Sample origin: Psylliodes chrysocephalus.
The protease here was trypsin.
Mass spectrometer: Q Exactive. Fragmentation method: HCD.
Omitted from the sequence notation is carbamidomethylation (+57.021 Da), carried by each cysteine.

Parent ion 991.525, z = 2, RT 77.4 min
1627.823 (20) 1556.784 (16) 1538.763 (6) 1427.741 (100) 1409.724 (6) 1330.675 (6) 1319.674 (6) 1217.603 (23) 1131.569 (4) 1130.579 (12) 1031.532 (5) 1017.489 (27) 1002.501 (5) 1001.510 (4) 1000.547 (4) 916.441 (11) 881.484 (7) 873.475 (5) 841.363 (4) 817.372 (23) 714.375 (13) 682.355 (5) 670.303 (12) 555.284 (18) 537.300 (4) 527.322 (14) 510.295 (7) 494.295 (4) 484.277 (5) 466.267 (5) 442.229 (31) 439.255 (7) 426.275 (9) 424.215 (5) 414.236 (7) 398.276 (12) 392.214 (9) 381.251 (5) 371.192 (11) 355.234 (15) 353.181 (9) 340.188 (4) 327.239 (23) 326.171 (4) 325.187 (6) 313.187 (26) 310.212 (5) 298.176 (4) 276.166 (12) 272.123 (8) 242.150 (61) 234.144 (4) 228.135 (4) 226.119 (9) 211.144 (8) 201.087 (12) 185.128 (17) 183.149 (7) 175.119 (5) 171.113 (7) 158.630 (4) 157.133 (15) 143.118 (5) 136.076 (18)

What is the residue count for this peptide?
19 residues long.

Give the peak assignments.
1427.741 = y13; 242.150 = b3; 1017.489 = y9; 1217.603 = y11; 327.239 = a4; 817.372 = y7; 1627.823 = y15; 136.076 = immonium Y; 185.128 = b2; 1556.784 = y14; 355.234 = b4; 157.133 = a2; 714.375 = y13(2+); 670.303 = y6; 201.087 = int(AE); 398.276 = a5; 1130.579 = y10; 371.192 = int(GLAE); 916.441 = y8; 426.275 = b5; 392.214 = y4; 211.144 = int(PL); 171.113 = int(IG); 183.149 = int(PL-CO); 1538.763 = y14-H2O; 1409.724 = y13-H2O; 143.118 = int(IG-CO); 298.176 = int(PLS); 340.188 = int(EPL); 234.144 = y2; 537.300 = b6-H2O

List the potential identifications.
1. AIGLAEPLSITVFDYGTSK	high, 99%

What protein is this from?
S-adenosylmethionine synthase (PSYICH_LOCUS13499, A0A9P0D1E4), residues 330 to 348.

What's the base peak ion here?
It is y13 at m/z 1427.741: the last 13 residues (PLSITVFDYGTSK), charge 1+.

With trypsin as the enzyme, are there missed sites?
No, none.